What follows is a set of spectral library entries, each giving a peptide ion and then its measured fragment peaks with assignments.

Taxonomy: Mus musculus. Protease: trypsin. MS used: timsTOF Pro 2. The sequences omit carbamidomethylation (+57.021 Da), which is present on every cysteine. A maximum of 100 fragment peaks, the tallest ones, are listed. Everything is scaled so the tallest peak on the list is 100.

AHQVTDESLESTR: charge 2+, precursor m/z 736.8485
209.301 8
226.148 9
295.118 12
320.129 12 b3-NH3
326.169 25
337.166 23 b3
381.221 13
381.230 13
436.232 5 b4
437.203 15
442.211 13
457.178 16
464.143 6
489.204 14
493.252 11
498.251 6
506.250 11
534.273 10
549.790 11
551.304 12
554.255 17
567.236 10
572.329 12
575.237 8
582.194 11
584.198 10
584.739 18
612.262 13
623.805 14 y11-H2O++
628.615 25
631.239 12
631.291 100
653.260 13
668.279 10
680.241 4
693.329 12
701.337 37 y12++
703.190 6
704.342 13
705.312 9
710.851 15
720.344 10
727.843 15 precursor-H2O++
728.859 20
732.344 5
738.825 26
738.848 23
746.128 7
781.344 8 b7
782.330 5
789.437 11
803.393 14 y7-H2O
806.269 4
821.397 11 y7
865.445 14
881.355 21
881.447 7
883.411 4
902.480 12
920.462 13
922.412 14
937.420 10
938.404 12
972.474 17
978.424 8
994.456 9
1035.485 23
1036.473 9
1037.457 7 y9
1038.385 5
1038.474 18
1050.388 9
1082.471 9
1092.461 9
1106.394 5
1111.580 13
1133.498 7
1136.532 12 y10
1137.535 12 y10 isotope
1138.555 4
1165.585 5
1165.687 2
1166.606 10
1174.282 1
1194.580 6
1210.534 9
1221.482 9
1226.538 3
1231.506 1
1238.566 3
1261.590 12
1262.575 3
1264.596 24 y11
1264.646 1
1265.631 7
1300.586 6
1306.583 13
1323.569 3
1327.519 4
1330.544 8
Probability: 99%